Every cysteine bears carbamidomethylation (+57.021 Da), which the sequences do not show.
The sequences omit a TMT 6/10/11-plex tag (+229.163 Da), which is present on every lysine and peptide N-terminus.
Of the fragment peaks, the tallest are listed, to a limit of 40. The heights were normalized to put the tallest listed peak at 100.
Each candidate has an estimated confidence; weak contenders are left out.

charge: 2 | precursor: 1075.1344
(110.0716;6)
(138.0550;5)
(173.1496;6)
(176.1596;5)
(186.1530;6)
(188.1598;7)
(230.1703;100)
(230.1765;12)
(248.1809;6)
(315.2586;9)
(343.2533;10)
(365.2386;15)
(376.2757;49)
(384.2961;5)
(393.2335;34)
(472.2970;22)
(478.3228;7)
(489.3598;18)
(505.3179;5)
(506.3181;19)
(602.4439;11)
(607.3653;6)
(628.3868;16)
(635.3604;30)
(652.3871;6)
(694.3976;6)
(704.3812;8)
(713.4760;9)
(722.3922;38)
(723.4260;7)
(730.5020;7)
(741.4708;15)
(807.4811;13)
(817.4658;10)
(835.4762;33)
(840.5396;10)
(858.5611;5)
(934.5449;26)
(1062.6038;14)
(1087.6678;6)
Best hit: YLESLVQTQQQLIK
ID confidence: 99%
Other candidates: none found
Theoretical neutral mass: 2148.2560 Da; Matched intensity: 75%; Bond coverage: 12 of 13; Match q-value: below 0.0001; Measured neutral mass: 2148.254 Da
Marked peaks: y1+ = 376.2757, y2+ = 489.3598, y3+ = 602.4439, y4+ = 730.5020, y5+ = 858.5611, y7+ = 1087.6678, b1+ = 393.2335, b2+ = 506.3181, b3+ = 635.3604, b4+ = 722.3922, b5+ = 835.4762, b6+ = 934.5449, b7+ = 1062.6038, y4-NH3+ = 713.4760, b4-H2O+ = 704.3812, b5-H2O+ = 817.4658, a1+ = 365.2386, a2+ = 478.3228, a3+ = 607.3653, a4+ = 694.3976, a5+ = 807.4811, intact tag = 230.1703

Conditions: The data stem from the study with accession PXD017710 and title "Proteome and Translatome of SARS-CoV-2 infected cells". The biological material was derived from Homo sapiens. Recorded for this sample: run type: fraction series; material: cells; fraction: 6. The peptides result from digestion with trypsin. MS2 spectra: HCD, acquired on Q Exactive HF.